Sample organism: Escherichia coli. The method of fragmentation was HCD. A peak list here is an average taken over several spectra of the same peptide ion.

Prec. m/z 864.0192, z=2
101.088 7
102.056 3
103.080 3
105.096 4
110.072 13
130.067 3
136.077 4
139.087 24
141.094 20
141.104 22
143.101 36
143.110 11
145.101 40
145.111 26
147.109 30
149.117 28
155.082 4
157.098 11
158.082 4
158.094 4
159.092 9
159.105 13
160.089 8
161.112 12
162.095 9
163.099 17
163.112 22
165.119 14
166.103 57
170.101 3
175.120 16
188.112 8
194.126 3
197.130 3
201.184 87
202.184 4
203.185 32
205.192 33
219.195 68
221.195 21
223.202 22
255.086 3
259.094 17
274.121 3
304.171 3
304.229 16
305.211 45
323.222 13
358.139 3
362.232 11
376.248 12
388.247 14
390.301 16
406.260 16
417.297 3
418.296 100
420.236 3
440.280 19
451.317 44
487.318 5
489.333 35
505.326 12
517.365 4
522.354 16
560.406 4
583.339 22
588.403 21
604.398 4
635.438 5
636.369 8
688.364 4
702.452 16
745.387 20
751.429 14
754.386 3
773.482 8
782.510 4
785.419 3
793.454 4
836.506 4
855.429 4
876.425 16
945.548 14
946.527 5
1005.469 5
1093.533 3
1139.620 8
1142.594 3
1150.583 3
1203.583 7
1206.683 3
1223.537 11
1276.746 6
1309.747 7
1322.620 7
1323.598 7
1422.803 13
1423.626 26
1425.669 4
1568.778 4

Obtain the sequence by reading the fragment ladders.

For precursor m/z 864.0192 and charge 2+: neutral mass 1726.024 Da.

y ions in order from the C-terminus, measured from water plus a proton (19.018):
y1 451.317: +432.299 = K(+304.21)
y2 522.354: +71.037 = A
y3 635.438: +113.084 = L/I
y4 782.510: +147.072 = F
y(n) 1139.620: +357.110 = an open gap
Intact peptide (MH+) less the final y ion: 587.41 = an open gap

The b-ion series, read from the N-terminus, with a start of 1.007 (one proton):
b1 418.296: +417.289 = L/I with the terminal +304.21
b2 489.333: +71.037 = A
b3 588.403: +99.070 = V
b4 702.452: +114.049 = N
b5 773.482: +71.030 = A

b 773.482 plus y 782.510 differs from the neutral mass plus two protons by 172.05 = perhaps D + G (order unknown)

Partial sequence: (+304.21)-LAVNA<172.05>FLAK(+304.21). L = Leu or Ile.

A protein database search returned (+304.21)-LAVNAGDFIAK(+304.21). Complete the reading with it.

- GD: calculated 172.048, observed 172.05
Calculated mass 1726.024 Da; observed 1726.024 Da.

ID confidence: 0.99
Assignments: y_1 +K(+304.21) = 451.317; y_2 +A = 522.354; y_3 +I = 635.438; y_4 +F = 782.510; y_8 = 1139.620; y_10 +AV = 1309.747; b_1 +(+304.21)-L = 418.296; b_2 +A = 489.333; b_3 +V = 588.403; b_4 +N = 702.452; b_5 +A = 773.482; y_2-NH3 = 505.326; a_1 = 390.301; a_3 = 560.406; int. NAGD = 358.139; intact tag = 305.211